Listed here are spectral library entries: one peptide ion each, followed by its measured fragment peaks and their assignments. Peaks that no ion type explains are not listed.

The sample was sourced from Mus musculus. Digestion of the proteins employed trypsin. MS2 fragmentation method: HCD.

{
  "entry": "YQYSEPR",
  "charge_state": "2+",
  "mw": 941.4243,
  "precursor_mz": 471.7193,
  "peaks": [[70.07,59,"immonium P"],[84.04,32,"immonium E-H2O"],[101.07,37,"immonium Q"],[102.06,16,"immonium E"],[112.09,20,"immonium R-NH3"],[136.08,100,"immonium Y"],[175.12,76,"y1"],[272.17,73,"y2"],[651.30,19,"y5"]]
}
P(correct): 95%

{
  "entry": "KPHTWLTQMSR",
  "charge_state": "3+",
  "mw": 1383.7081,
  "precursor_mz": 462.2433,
  "peaks": [[101.07,16,"immonium Q"],[110.07,36,"immonium H"],[159.09,38,"immonium W"],[175.12,48,"y1"],[226.15,18,"b2"],[262.15,18,"y2"],[393.19,66,"y3"],[504.22,26,"y4-NH3"],[521.25,71,"y4"],[522.25,23,"internal PHTW"],[622.29,100,"y5"],[632.33,15,"b5-H2O"],[650.35,26,"b5"],[735.38,19,"y6"]]
}
P(correct): 99%

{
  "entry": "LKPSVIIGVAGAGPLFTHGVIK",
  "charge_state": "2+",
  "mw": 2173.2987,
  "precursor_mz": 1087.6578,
  "peaks": [[242.19,7,"b2"],[266.15,16,"internal PSV-H2O"],[284.16,31,"internal PSV"],[397.25,51,"internal PSVI"],[416.28,14,"y4"],[510.33,23,"internal PSVII"],[525.34,12,"b5"],[553.34,28,"y5"],[567.35,10,"internal PSVIIG"],[638.42,22,"b6"],[654.40,12,"y6"],[751.51,18,"b7"],[907.60,17,"b9"],[958.05,9,"b20++"],[967.07,39,"y20++"],[978.64,12,"b10"],[1011.60,13,"y9"],[1031.10,8,"y21++"],[1068.62,31,"y10"],[1106.68,8,"b12"],[1139.67,12,"y11"],[1196.68,54,"y12"],[1267.72,70,"y13"],[1366.79,20,"y14"],[1423.81,100,"y15"],[1536.89,54,"y16"],[1649.96,32,"y17"]]
}
P(correct): 99%